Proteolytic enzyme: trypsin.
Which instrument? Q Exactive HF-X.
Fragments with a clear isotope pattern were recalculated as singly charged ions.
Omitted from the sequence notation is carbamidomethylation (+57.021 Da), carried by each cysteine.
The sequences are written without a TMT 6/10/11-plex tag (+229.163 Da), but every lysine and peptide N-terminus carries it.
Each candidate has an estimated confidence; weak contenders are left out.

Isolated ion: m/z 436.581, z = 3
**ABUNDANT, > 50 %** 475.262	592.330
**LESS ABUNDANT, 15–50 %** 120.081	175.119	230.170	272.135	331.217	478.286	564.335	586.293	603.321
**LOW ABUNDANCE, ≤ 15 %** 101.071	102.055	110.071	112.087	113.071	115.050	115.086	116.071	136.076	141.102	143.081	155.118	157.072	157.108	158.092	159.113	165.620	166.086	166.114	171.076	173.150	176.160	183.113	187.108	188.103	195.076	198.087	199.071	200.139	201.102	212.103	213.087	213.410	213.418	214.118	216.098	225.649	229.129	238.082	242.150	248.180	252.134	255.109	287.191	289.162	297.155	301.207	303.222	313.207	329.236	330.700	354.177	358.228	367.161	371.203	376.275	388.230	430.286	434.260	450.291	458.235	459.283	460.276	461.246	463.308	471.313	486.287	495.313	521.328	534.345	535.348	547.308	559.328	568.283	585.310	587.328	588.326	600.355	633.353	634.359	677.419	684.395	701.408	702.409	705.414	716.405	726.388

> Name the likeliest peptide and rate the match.
1. TFNIQSVNR | 0.99

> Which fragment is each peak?
101.071 [Imm-Q], 112.087 [Imm-R-NH3], 120.081 [Imm-F], 157.108 [y1-H2O], 158.092 [y1-NH3], 159.113 [int. SV-CO], 175.119 [y1], 187.108 [int. SV], 188.103 [int. QS-CO], 198.087 [int. QS-H2O], 214.118 [int. VN], 216.098 [int. QS], 229.129 [y4-H2O^2], 230.170 [tag ion], 242.150 [int. IQ], 272.135 [y2-NH3], 289.162 [y2], 303.222 [a1], 331.217 [b1], 371.203 [y3-NH3], 388.230 [y3], 450.291 [a2], 458.235 [y4-NH3], 460.276 [b2-H2O], 475.262 [y4], 478.286 [b2], 564.335 [a3], 585.310 [y5-H2O], 586.293 [y5-NH3], 592.330 [b3], 603.321 [y5], 677.419 [a4], 705.414 [b4], 716.405 [y6]

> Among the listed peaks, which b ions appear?
b1, b2, b3 and b4.

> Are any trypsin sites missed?
Missed sites: 0.

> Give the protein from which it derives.
Alpha-2-macroglobulin-like protein 1 (A2ML1, A8K2U0), residues 1275 to 1283.